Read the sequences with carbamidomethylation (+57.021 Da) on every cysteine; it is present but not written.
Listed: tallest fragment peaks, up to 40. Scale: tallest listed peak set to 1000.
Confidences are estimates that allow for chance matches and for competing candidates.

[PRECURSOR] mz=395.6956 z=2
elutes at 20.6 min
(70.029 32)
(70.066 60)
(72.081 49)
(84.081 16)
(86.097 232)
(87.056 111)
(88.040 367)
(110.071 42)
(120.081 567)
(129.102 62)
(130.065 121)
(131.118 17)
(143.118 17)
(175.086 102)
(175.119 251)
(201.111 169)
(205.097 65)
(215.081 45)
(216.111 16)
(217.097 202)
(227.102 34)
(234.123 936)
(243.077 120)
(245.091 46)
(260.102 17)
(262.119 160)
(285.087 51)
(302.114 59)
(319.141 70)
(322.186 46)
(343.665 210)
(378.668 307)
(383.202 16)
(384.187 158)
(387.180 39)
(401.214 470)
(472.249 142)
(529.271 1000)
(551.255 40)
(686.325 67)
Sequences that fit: {"NFGAPER": 0.99}
Molecular formula: C34H51N11O11; Calculated monoisotopic mass: 789.3770 Da; Explained intensity: 64%; Bond coverage: 4 of 6; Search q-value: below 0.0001; Species: Nasonia vitripennis; Observed mass: 789.377 Da
Ions assigned: 70.066 = P immonium | 87.056 = a1 | 120.081 = F immonium | 175.119 = y1 | 205.097 = internal FG | 227.102 = internal PE | 234.123 = a2 | 245.091 = b2-NH3 | 262.119 = b2 | 302.114 = b3-NH3 | 319.141 = b3 | 383.202 = y3-H2O | 384.187 = y3-NH3 | 387.180 = p-NH3²⁺ | 401.214 = y3 | 472.249 = y4 | 529.271 = y5

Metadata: This sample is of Nasonia vitripennis origin. For digestion, trypsin was used. Mass spectrometer used: Q Exactive HF.